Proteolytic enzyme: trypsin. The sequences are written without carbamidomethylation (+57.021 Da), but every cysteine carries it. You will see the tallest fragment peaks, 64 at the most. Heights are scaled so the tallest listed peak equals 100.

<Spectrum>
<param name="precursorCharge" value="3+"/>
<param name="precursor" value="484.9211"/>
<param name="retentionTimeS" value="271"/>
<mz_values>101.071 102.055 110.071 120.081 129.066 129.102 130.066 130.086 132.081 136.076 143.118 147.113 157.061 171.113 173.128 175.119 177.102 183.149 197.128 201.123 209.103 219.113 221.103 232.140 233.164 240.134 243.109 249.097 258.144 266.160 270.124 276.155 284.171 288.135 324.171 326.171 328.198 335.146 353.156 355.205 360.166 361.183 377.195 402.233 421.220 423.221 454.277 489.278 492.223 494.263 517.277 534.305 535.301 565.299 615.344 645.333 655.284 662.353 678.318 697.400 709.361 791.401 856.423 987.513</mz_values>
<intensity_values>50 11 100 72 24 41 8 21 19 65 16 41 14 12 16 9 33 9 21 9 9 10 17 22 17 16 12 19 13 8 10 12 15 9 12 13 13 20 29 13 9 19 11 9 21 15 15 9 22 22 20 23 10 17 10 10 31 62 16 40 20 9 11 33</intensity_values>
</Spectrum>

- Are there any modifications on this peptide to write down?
  Modifications to report: none.

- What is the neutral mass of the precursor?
  It comes to 1451.741 Da, via (m/z − 1.00728) × 3.

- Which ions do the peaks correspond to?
  147.113  y1 +K
276.155  y2 +E
423.221  y3 +F
494.263  y4 +A
565.299  y5 +A
662.353  y6 +P
987.513  y9 +PLD
201.123  b2 +LS
791.401  b7
129.102  y1-H2O
130.086  y1-NH3
258.144  y2-H2O
130.066  y2-NH3²⁺
645.333  y6-NH3
173.128  a2
240.134  internal-PAA
326.171  internal-PLD
335.146  internal-SQH-H2O
353.156  internal-SQH
101.071  Imm-Q
102.055  Imm-E
110.071  Imm-H
120.081  Imm-F

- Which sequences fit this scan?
  LSQHPLDPAAFEK
Estimated confidence: secure, 98%